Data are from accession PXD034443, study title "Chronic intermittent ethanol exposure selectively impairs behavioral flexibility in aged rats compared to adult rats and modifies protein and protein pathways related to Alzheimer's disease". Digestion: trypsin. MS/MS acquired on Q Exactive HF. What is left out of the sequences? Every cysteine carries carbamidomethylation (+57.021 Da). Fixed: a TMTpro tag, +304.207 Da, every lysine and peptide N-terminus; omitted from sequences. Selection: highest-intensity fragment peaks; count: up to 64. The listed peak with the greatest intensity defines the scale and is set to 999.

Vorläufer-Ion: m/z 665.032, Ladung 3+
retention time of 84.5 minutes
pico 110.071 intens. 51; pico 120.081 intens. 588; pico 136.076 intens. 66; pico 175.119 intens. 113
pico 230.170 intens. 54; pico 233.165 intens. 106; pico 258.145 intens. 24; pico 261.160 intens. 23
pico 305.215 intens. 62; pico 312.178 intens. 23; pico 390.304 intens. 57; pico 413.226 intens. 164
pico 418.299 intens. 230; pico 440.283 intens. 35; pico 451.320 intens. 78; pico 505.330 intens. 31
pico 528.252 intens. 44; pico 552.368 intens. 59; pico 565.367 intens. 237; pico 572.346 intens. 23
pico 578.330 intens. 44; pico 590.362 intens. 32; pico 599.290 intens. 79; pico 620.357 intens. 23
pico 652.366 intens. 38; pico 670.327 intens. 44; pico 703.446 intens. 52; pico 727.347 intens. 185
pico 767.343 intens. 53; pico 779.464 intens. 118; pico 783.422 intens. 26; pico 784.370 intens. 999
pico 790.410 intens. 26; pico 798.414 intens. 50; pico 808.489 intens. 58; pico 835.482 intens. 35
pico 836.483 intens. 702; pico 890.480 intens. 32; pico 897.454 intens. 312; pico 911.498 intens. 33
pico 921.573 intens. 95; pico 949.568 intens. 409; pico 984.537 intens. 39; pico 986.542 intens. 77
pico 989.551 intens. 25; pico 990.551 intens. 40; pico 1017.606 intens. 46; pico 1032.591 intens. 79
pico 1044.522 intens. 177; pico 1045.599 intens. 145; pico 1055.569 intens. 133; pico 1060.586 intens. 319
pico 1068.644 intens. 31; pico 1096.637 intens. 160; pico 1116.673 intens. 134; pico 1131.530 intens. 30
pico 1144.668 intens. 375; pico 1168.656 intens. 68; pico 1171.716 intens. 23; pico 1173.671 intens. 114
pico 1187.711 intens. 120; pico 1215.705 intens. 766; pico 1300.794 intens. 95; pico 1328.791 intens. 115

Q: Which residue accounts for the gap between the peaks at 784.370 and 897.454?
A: The match is leucine or isoleucine (L/I): gap 113.084, residue mass 113.084.

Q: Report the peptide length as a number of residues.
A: Residues: 16.

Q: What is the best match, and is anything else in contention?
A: IFVN(deam)GIFIGGAADTHR - 0.95

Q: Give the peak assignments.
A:
- 175.119: y1
- 312.178: y2
- 413.226: y3
- 528.252: y4
- 599.290: y5
- 670.327: y6
- 727.347: y7
- 784.370: y8
- 897.454: y9
- 1044.522: y10
- 418.299: b1
- 565.367: b2
- 779.464: b4
- 836.483: b5
- 949.568: b6
- 1096.637: b7
- 767.343: y8-NH3
- 390.304: a1
- 808.489: a5
- 921.573: a6
- 1068.644: a7
- 233.165: internal IF-CO
- 261.160: internal IF
- 110.071: H immonium
- 120.081: F immonium
- 305.215: tag ion

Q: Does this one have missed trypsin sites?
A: No missed sites.

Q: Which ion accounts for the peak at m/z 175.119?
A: The peak at m/z 175.119 is assigned to y1, which represents the last residue (R), charge 1+.

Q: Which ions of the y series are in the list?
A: y1, y2, y3, y4, y5, y6, y7, y8, y9 and y10.

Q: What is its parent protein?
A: Glutaredoxin-2, mitochondrial (Glrx2, Q6AXW1), residues 117 to 132.